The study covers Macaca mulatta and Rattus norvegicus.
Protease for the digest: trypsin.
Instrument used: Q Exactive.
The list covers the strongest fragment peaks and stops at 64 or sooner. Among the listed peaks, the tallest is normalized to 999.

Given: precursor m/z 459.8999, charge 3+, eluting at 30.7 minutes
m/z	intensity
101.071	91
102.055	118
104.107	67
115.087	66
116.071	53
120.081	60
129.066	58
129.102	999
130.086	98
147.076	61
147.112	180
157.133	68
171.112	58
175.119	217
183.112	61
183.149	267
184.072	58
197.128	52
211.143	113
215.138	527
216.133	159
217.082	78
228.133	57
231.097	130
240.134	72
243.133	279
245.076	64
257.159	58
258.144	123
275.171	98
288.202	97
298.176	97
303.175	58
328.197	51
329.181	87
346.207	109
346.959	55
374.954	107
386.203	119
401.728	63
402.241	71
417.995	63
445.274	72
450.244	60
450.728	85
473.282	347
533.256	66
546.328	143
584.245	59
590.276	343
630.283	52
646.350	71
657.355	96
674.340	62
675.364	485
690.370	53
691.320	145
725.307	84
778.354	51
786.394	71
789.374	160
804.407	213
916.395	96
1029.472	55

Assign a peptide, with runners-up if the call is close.
SKPLSSSTGEEQK (99%)

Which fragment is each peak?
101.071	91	imm Q
102.055	118	imm E
104.107	67	?
115.087	66	?
116.071	53	?
120.081	60	?
129.066	58	?
129.102	999	y1-H2O
130.086	98	y1-NH3
147.076	61	?
147.112	180	y1
157.133	68	?
171.112	58	?
175.119	217	?
183.112	61	?
183.149	267	?
184.072	58	?
197.128	52	?
211.143	113	?
215.138	527	?
216.133	159	b2
217.082	78	?
228.133	57	?
231.097	130	?
240.134	72	?
243.133	279	?
245.076	64	?
257.159	58	y2-H2O
258.144	123	y2-NH3
275.171	98	y2
288.202	97	?
298.176	97	?
303.175	58	?
328.197	51	?
329.181	87	?
346.207	109	?
346.959	55	?
374.954	107	?
386.203	119	y3-H2O
401.728	63	?
402.241	71	?
417.995	63	?
445.274	72	?
450.244	60	?
450.728	85	?
473.282	347	?
533.256	66	y4
546.328	143	?
584.245	59	?
590.276	343	y5
630.283	52	?
646.350	71	?
657.355	96	?
674.340	62	?
675.364	485	?
690.370	53	?
691.320	145	y6
725.307	84	?
778.354	51	y7
786.394	71	?
789.374	160	?
804.407	213	?
916.395	96	?
1029.472	55	?

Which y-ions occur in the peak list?
y1, y2, y4, y5, y6 and y7.

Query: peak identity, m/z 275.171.
For m/z 275.171, the assignment is y2: the last 2 residues (QK), charge 1+.

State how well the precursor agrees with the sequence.
The m/z should be 459.9001 in theory, so the error is -0.3 ppm.

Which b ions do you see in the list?
b2.